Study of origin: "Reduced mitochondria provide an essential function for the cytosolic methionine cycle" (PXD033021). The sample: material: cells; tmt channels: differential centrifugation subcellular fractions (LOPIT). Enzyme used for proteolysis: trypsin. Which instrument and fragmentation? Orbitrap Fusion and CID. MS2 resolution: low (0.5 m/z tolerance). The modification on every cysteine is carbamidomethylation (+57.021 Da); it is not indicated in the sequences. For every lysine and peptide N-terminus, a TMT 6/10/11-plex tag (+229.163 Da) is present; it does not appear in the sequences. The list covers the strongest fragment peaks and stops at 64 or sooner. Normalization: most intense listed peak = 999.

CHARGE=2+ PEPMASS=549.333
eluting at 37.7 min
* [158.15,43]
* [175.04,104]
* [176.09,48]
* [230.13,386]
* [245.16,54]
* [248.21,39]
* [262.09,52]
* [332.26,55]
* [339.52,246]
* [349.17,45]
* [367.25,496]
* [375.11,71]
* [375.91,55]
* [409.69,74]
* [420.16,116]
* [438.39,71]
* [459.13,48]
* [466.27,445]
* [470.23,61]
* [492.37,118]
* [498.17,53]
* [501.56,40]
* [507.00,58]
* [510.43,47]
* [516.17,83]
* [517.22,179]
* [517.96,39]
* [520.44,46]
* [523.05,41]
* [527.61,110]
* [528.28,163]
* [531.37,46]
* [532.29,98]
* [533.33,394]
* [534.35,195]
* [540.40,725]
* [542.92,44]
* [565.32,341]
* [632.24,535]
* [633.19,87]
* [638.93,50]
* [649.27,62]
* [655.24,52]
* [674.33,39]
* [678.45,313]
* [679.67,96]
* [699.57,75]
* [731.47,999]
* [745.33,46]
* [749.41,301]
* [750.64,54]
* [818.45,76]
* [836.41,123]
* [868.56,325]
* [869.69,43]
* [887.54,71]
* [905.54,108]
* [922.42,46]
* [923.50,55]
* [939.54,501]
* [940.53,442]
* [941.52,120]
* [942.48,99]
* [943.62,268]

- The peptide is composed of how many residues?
  The peptide is 8 residues long.

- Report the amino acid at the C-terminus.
  It is arginine (R).

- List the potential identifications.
  HVVLASSR
Confidence: probable, 90%
Not ruled out: none

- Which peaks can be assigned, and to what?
  y1 = 175.04 | y2-NH3 = 245.16 | y2 = 262.09 | y3 = 349.17 | b1 = 367.25 | y4 = 420.16 | a2 = 438.39 | b2 = 466.27 | y5-NH3 = 516.17 | y5 = 533.33 | p-H2O²⁺ = 540.40 | b3 = 565.32 | y6 = 632.24 | y6 13C = 633.19 | b4 = 678.45 | y7 = 731.47 | b5 = 749.41 | b6-H2O = 818.45 | b6 = 836.41 | b7-H2O = 905.54 | b7 = 923.50

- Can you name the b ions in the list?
  b1, b2, b3, b4, b5, b6 and b7.

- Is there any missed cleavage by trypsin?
  None present.

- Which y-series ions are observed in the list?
  y1, y2, y3, y4, y5, y6 and y7.